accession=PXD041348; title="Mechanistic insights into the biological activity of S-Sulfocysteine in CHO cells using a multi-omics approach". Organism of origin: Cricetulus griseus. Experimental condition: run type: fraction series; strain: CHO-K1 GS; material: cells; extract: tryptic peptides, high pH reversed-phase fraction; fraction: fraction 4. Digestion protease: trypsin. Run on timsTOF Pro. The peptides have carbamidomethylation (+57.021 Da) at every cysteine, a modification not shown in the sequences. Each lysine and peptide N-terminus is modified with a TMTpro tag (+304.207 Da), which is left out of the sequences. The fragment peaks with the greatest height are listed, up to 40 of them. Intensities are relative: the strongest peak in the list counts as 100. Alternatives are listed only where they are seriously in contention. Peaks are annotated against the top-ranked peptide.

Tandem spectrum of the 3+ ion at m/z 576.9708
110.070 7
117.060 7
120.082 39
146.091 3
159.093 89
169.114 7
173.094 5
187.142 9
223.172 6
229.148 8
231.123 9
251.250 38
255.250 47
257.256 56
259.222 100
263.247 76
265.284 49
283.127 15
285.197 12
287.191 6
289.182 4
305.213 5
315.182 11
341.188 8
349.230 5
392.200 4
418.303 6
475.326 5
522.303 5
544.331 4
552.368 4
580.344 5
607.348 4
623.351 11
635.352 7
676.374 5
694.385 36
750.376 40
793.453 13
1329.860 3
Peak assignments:
ion	m/z
y4	522.303
y5 +T	623.351
y6 +A	694.385
y7 +V	793.453
b1 +L	418.303
b2 +G	475.326
b3 +C	635.352
b4 +D	750.376
y3-NH3	392.200
y6-H2O	676.374
a3	607.348
immonium F	120.082
immonium W	159.093
tag ion	305.213
Ranking:
1. LGCDWVATIFSR (99%)
Formula: C72[13C]7H122N18[15N]2O21S
Monoisotopic mass: 1727.8990 Da
Error: -4.9 ppm
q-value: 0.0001
Order not shown by the fragments: I9-R12